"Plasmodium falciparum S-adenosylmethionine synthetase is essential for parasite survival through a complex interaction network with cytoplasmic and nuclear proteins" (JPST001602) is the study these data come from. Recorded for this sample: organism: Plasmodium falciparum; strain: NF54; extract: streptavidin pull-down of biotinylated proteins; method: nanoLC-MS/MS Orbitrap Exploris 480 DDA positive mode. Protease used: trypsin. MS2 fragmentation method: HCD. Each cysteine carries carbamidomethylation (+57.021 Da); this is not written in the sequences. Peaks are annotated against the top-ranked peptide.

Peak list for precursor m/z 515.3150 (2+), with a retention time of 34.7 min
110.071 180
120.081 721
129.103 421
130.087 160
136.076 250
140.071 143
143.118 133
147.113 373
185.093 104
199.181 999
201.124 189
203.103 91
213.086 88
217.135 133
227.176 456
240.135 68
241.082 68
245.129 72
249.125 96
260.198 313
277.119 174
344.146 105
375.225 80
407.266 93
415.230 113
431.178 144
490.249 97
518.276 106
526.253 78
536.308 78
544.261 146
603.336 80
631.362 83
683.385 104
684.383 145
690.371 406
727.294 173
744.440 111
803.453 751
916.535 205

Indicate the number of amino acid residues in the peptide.
9 residues in total.

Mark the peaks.
129.10 = y1-H2O+ | 130.09 = y1-NH3+ | 147.11 = y1+ | 199.18 = a2+ | 201.12 = LS internal | 227.18 = b2+ | 260.20 = y2+ | 344.15 = LDD internal | 375.23 = y3+ | 431.18 = SLDD internal | 490.25 = y4+ | 603.34 = y5+ | 690.37 = y6+ | 803.45 = y7+ | 916.54 = y8+

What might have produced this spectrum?
ILLSLDDIK - 0.99